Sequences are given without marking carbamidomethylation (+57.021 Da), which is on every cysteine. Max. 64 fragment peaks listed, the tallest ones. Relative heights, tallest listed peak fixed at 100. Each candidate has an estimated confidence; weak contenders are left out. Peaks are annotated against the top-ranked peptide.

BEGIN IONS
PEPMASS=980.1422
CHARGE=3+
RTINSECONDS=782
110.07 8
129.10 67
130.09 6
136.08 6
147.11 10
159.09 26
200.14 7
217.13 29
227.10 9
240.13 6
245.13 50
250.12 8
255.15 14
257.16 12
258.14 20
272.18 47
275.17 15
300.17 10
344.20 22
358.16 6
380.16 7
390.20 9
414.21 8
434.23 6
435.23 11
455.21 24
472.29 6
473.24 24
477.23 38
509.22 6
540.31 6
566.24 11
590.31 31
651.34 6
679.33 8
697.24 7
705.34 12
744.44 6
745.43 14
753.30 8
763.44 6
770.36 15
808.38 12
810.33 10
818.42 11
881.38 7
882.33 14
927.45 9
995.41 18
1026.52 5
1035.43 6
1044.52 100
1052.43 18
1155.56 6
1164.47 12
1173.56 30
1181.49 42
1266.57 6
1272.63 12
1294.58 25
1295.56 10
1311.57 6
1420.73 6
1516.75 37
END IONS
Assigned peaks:
147.11: y1 +K
275.17: y2 +Q
390.20: y3 +D
477.23: y4 +S
590.31: y5 +I
705.34: y6 +D
818.42: y7 +L
1044.52: y9 +PE
1173.56: y10 +E
1272.63: y11 +V
1516.75: y13 +PF
300.17: b2 +WI
414.21: b3 +N
679.33: b6 +AGH
808.38: b7 +E
1052.43: b9 +ED
1181.49: b10 +E
1294.58: b11 +L
129.10: y1-H2O
130.09: y1-NH3
257.16: y2-H2O
258.14: y2-NH3
1026.52: y9-H2O
1155.56: y10-H2O
1035.43: b9-NH3
1164.47: b10-NH3
272.18: a2
651.34: a6
1266.57: a11
217.13: int(PF-CO)
227.10: int(EP)
245.13: int(PF)
344.20: int(PFV)
358.16: int(DEL)
380.16: int(NAGH)
455.21: int(VEPE)
472.29: int(KPFV)
473.24: int(PFVE)
110.07: imm(H)
159.09: imm(W)
Sequence: WINAGHEEDELKPFVEPELDISDQK [0.99]
PTMs: none | Chemical formula: C131H196N32O45 | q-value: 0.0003

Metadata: The digestion used trypsin. Tandem mass spectra were obtained on Orbitrap Fusion Lumos.